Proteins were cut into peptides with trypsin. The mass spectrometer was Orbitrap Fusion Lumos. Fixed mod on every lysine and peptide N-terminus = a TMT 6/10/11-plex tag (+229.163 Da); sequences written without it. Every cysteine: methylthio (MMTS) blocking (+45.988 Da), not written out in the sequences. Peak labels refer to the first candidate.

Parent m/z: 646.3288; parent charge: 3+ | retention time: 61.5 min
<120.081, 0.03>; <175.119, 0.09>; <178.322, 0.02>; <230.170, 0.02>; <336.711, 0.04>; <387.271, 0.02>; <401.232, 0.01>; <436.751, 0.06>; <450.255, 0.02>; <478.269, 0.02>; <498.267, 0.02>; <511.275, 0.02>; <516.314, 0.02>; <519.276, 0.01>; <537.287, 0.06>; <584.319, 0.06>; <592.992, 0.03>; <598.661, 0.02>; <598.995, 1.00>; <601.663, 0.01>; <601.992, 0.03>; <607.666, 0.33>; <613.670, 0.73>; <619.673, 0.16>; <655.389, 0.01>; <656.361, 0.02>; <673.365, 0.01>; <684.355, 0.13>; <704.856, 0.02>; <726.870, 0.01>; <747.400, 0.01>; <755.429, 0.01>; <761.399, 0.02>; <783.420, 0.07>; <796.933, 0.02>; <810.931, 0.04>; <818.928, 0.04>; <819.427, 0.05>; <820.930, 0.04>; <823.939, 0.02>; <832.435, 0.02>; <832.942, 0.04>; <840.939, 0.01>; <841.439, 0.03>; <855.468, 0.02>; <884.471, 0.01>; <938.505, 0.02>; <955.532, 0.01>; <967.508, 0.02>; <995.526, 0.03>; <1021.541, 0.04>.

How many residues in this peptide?
Residue count: 14.

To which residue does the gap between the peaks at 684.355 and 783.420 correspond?
gap=99.065; residue=valine (V); residue mass=99.068

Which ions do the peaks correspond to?
175.119 is y1; 387.271 is y3; 516.314 is y4; 336.711 is y5(2+); 401.232 is y6(2+); 436.751 is y7(2+); 450.255 is b2; 537.287 is b3; 684.355 is b4; 783.420 is b5; 884.471 is b6; 655.389 is y5-NH3; 855.468 is y7-NH3; 955.532 is y8-H3PO4; 478.269 is y8-H3PO4(2+); 519.276 is b3-H2O; 967.508 is b7-H3PO4; 726.870 is b11-H3PO4(2+); 832.942 is b13-H3PO4(2+); 656.361 is a4; 755.429 is a5; 613.670 is precursor-H3PO4(3+); 120.081 is imm(F); 230.170 is intact tag

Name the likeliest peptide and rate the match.
GYSFVTT(ph)AEREIVR
Match probability: 0.99